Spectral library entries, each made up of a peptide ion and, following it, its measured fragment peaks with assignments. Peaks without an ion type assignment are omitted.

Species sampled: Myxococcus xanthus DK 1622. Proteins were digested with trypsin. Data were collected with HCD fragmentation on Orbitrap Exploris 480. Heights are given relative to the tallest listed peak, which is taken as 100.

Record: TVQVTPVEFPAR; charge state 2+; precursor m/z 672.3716
311.172 10 b3-H2O+
312.154 7 b3-NH3+
326.174 10 PVE internal
329.182 59 b3+
343.209 7 y3+
400.259 4 a4+
408.226 14 y7++
428.251 9 b4+
458.749 6 y8++
490.279 14 y4+
511.290 6 b5-H2O+
529.299 7 b5+
563.309 16 y10-H2O++
612.842 4 y11-H2O++
619.320 8 y5+
663.359 10 precursor-H2O++
663.861 11 precursor-NH3++
815.442 100 y7+
916.490 59 y8+
983.516 4 b9-H2O+
1015.557 32 y9+
1126.599 5 y10-NH3+
1143.617 19 y10+
1225.660 5 y11-NH3+
Assignment confidence: 0.99

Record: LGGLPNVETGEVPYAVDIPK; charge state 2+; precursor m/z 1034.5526
311.171 37 PNV internal
313.224 44 a4+
325.188 6 LPN internal
332.160 5 PYA internal
341.219 12 b4+
357.250 13 y3+
440.215 26 PNVE internal
472.277 19 y4+
535.287 13 b6-NH3+
541.262 9 PNVET internal
546.256 24 PYAVD internal
552.315 7 b6+
571.348 12 y5+
623.389 14 a7+
634.361 9 b7-NH3+
642.384 9 y6+
651.383 19 b7+
659.341 13 PYAVDI internal
752.427 5 a8+
763.403 4 b8-NH3+
780.427 10 b8+
855.442 10 y16-H2O++
855.939 13 y16-NH3++
864.448 83 y16++
864.947 100 y16++ 13C
881.470 5 b9+
902.499 79 y8+
1001.568 21 y9+
1026.041 5 precursor-NH3++
1067.530 7 b11+
1130.606 11 y10+
1166.606 23 b12+
1187.632 37 y11+
1288.679 45 y12+
1399.718 8 y13-H2O+
1417.724 59 y13+
1516.789 16 y14+
1630.835 8 y15+
1711.863 5 b17+
Assignment confidence: 0.99

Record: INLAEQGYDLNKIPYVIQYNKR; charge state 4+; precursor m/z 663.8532
299.171 11 NLA internal
314.171 10 LAE internal
341.218 21 b3+
360.193 10 PYV internal
411.236 7 y6++
412.262 20 b4+
580.317 22 y4+
590.828 66 y9++
647.370 11 y10++
662.027 10 y16+++
704.714 13 y17+++
708.378 36 y5+
747.724 15 y18+++
748.061 26 y18+++ 13C
771.408 33 y19+++
804.429 13 y6-NH3+
809.109 20 y20+++
821.464 43 y6+
882.502 14 y14++
920.533 20 y7+
992.536 27 y16++
1048.052 8 y17-NH3++
1056.563 12 y17++
1121.089 9 y18++
1156.605 10 y19++
1157.111 16 y19++ 13C
1180.647 100 y9+
Assignment confidence: 0.90

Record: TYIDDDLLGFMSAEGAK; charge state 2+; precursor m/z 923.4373
265.119 67 b2+
275.172 13 y3+
344.147 10 IDD internal
346.088 9 DDD internal
378.202 6 b3+
404.212 8 y4+
475.254 5 y5+
493.229 6 b4+
562.289 23 y6+
608.249 5 b5+
693.329 20 y7+
705.280 14 b6-H2O+
723.287 9 b6+
818.363 8 b7-H2O+
836.372 8 b7+
840.394 13 y8+
897.413 100 y9+
1010.499 50 y10+
1123.588 19 y11+
1238.622 8 y12+
1353.654 14 y13+
1468.671 33 y14+
1581.764 15 y15+
Assignment confidence: 0.90